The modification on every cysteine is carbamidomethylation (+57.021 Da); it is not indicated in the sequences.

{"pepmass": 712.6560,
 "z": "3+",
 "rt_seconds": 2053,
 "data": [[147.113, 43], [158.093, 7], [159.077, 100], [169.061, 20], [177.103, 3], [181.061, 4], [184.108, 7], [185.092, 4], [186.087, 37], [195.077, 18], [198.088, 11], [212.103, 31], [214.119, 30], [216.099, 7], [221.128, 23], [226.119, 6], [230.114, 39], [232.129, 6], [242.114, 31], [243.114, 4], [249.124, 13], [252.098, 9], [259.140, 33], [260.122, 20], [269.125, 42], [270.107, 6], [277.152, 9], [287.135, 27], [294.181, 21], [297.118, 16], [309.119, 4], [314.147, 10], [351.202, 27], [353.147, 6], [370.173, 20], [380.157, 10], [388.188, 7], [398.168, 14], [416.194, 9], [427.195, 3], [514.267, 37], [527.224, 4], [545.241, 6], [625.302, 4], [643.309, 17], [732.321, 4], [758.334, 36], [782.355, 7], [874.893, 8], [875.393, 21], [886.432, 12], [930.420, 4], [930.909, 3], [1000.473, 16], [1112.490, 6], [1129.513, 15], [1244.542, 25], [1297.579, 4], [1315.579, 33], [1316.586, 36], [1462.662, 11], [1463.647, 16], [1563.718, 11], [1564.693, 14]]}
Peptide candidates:
1. TGTQGQTFADENKDEYGFK - 0.99
Molecular formula: C92H134N24O35
Backbone bonds with an ion: 16 of 18
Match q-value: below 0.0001
Observed mass: 2134.946 Da
Fragment annotation: 159.077 [b2]; 147.113 [y1]; 269.125 [internal-GTQ-H2O]; 230.114 [internal-TQ]; 186.087 [internal-QG]; 514.267 [y4]; 1316.586 [y11 isotope]; 758.334 [y6]; 1315.579 [y11]; 242.114 [b3-H2O]; 212.103 [internal-TQ-H2O]; 351.202 [y3]; 287.135 [internal-GTQ]; 1244.542 [y10]; 875.393 [b9-NH3]; 294.181 [y2]; 370.173 [b4-H2O]; 260.122 [b3]; 643.309 [y5]; 1000.473 [y8]; 1129.513 [y9]; 249.124 [y4-NH3^2+]; 886.432 [y7]; 1462.662 [y12]; 314.147 [internal-QGQ]; 277.152 [y2-NH3]; 874.893 [y15^2+]; 782.355 [y13^2+]; 158.093 [internal-QG-CO]; 388.188 [b4]; 232.129 [a3]; 1112.490 [y9-NH3]; 625.302 [y5-H2O]; 930.420 [y16-NH3^2+]; 1297.579 [y11-H2O]; 427.195 [b5-H2O]

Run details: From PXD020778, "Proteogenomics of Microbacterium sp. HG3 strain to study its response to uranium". Sampled organism(s): Microbacterium sp. Sample details: strain: HG3. Digestion: trypsin. Mass spectrometer used: Q Exactive HF.